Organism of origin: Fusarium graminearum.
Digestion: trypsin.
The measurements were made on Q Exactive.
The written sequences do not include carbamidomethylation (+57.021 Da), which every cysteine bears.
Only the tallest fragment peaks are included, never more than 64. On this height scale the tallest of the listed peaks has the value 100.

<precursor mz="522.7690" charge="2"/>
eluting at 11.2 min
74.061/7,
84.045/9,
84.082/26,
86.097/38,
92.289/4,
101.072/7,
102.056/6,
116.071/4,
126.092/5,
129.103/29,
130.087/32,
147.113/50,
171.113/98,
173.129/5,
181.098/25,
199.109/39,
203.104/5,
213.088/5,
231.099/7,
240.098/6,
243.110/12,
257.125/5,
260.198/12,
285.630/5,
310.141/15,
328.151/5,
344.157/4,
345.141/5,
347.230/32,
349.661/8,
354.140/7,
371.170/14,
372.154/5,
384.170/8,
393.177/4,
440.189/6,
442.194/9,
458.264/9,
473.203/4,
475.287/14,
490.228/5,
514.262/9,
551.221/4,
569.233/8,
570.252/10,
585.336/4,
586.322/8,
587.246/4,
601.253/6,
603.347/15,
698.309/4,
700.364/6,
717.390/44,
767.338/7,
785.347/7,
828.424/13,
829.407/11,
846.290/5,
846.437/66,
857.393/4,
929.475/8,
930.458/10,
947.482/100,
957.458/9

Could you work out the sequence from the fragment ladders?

Precursor m/z 522.7690 at 2+ works out to 1043.523 Da neutral mass.

From a start of water plus a proton (19.018), the y ions read from the C-terminal end:
y1 147.113: +128.095 = K
y2 260.198: +113.085 = L/I
y3 347.230: +87.032 = S
y4 475.287: +128.057 = Q
y5 603.347: +128.060 = Q
y6 717.390: +114.043 = N
y7 846.437: +129.047 = E
y8 947.482: +101.045 = T
Difference between MH+ and the last y ion: 97.05 = P

We read the b series from the N-terminus, starting from a proton (1.007):
b2 199.109: +198.102 = a gap (could be P + T, in either order)
b3 328.151: +129.042 = E
b4 442.194: +114.043 = N
b5 570.252: +128.058 = Q
b6 698.309: +128.057 = Q
b7 785.347: +87.038 = S
Difference between MH+ less water and the last b ion: 241.17 = a gap (could be K + L/I, in either order)

Calculated mass 1043.525 Da; matched peptide PTENQQSIK. Telling L from I takes more than these masses.

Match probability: 0.99
Ion assignments: 147.113 = y1+ +K | 260.198 = y2+ +I | 347.230 = y3+ +S | 475.287 = y4+ +Q | 603.347 = y5+ +Q | 717.390 = y6+ +N | 846.437 = y7+ +E | 947.482 = y8+ +T | 199.109 = b2+ +PT | 328.151 = b3+ +E | 442.194 = b4+ +N | 570.252 = b5+ +Q | 698.309 = b6+ +Q | 785.347 = b7+ +S | 129.103 = y1-H2O+ | 130.087 = y1-NH3+ | 458.264 = y4-NH3+ | 585.336 = y5-H2O+ | 586.322 = y5-NH3+ | 700.364 = y6-NH3+ | 828.424 = y7-H2O+ | 829.407 = y7-NH3+ | 929.475 = y8-H2O+ | 930.458 = y8-NH3+ | 181.098 = b2-H2O+ | 310.141 = b3-H2O+ | 767.338 = b7-H2O+ | 171.113 = a2+ | 514.262 = p-NH3++ | 203.104 = internal TE-CO | 213.088 = internal TE-H2O | 231.099 = internal TE | 243.110 = internal NQ | 257.125 = internal QQ | 344.157 = internal QQS | 345.141 = internal TEN | 354.140 = internal ENQ-H2O | 371.170 = internal NQQ | 372.154 = internal ENQ | 473.203 = internal TENQ | 74.061 = T immonium | 84.045 = E-H2O immonium | 84.082 = K-NH3 immonium | 86.097 = L/I immonium | 101.072 = Q immonium | 102.056 = E immonium